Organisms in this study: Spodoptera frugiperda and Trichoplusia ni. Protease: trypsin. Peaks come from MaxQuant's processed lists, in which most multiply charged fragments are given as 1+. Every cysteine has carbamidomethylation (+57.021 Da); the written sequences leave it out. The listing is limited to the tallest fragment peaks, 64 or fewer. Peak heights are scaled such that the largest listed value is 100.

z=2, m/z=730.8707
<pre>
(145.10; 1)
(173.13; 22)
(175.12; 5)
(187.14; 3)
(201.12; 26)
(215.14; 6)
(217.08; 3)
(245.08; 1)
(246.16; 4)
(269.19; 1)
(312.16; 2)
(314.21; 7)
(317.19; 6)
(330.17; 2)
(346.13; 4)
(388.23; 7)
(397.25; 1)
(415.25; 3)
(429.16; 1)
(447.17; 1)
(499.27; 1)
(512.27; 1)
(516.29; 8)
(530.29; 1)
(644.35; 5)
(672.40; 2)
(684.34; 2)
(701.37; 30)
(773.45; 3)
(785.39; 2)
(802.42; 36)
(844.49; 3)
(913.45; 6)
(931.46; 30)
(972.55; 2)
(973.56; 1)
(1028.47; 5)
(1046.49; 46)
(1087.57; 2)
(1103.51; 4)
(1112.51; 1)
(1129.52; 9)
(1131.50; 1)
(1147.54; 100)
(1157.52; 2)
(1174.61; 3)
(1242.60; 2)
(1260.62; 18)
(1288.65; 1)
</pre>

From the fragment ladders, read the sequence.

A precursor at m/z 730.8707 with charge 2+ means a neutral mass of 1459.727 Da.

The y ladder begins at 19.018 (water plus a proton) and is read from the C-terminus:
y1 175.12: +156.10 = R
y2 246.16: +71.04 = A
y3 317.19: +71.03 = A
y4 388.23: +71.04 = A
y5 516.29: +128.06 = Q
y6 644.35: +128.06 = Q
y7 701.37: +57.02 = G
y8 802.42: +101.05 = T
y9 931.46: +129.04 = E
y10 1046.49: +115.03 = D
y11 1147.54: +101.05 = T
y12 1260.62: +113.08 = L/I
What is left from the last y ion to MH+: 200.11 = a gap (could be L/I + S, or T + V, in either order)

b ladder, starting at 1.007 for a proton, read from the N-terminus:
b2 201.12: +200.11 = a gap (could be L/I + S, or T + V, in either order)
b3 314.21: +113.09 = L/I
b4 415.25: +101.04 = T

The steps fix {200.11}LTDETGQQAAAR, where a mass stands for residues that they leave open. L is written for L/I.

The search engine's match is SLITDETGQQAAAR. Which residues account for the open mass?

SL accounts for the 200.11 gap (calc. 200.116).
Peptide mass: 1459.727 Da (calculated).

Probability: 99%
Explained peaks: 173.13: a2, 175.12: y1, 187.14: internal-IT-CO, 201.12: b2, 215.14: internal-IT, 217.08: internal-TD, 245.08: internal-DE, 246.16: y2, 312.16: internal-ITD-H2O, 314.21: b3, 317.19: y3, 330.17: internal-ITD, 346.13: internal-TDE, 388.23: y4, 397.25: b4-H2O, 415.25: b4, 447.17: internal-TDET, 499.27: y5-NH3, 512.27: b5-H2O, 516.29: y5, 644.35: y6, 684.34: y7-NH3, 701.37: y7, 785.39: y8-NH3, 802.42: y8, 913.45: y9-H2O, 931.46: y9, 1028.47: y10-H2O, 1046.49: y10, 1129.52: y11-H2O, 1147.54: y11, 1242.60: y12-H2O, 1260.62: y12